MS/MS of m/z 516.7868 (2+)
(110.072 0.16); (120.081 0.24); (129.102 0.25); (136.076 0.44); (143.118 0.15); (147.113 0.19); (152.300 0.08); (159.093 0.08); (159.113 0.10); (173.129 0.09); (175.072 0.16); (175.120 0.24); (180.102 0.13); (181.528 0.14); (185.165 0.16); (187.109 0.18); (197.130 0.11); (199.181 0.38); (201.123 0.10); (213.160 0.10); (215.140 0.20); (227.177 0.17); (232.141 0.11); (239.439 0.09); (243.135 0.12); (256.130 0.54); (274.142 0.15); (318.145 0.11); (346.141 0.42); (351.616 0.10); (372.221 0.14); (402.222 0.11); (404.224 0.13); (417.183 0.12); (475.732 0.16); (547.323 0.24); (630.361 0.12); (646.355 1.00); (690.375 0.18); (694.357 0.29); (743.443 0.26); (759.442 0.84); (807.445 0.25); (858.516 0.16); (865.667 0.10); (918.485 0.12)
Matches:
  SSVIESVVGR	high, 99%
Elemental formula: C43H77N13O16
Monoisotopic mass: 1031.5611 Da
Precursor error: -2.0 ppm
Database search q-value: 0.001
Source protein: dynamin GTPase (Drp1, Q8IHG0)
Residues: 39-48
Species: Drosophila melanogaster
Order not shown by the fragments: E5-V8
Annotation:
b(2): 175.072
y(1): 175.120
y(2): 232.141
b(3)-H2O: 256.130
b(3): 274.142
y(6): 646.355
y(7): 759.442
y(8): 858.516

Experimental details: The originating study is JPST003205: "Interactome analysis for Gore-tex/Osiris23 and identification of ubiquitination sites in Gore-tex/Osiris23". Origin (species): Drosophila melanogaster. S2 cells transfected with HA- or Flag-tagged Gox; RIPA lysis; immunoprecipitation with antibody magnetic beads; digestion; nanoLC C18 with LTQ-Orbitrap Velos Pro (CID, experiment 1) or Orbitrap Eclipse with Aurora column (HCD, experiments 2-3), data-dependent. Proteolytic enzyme: trypsin.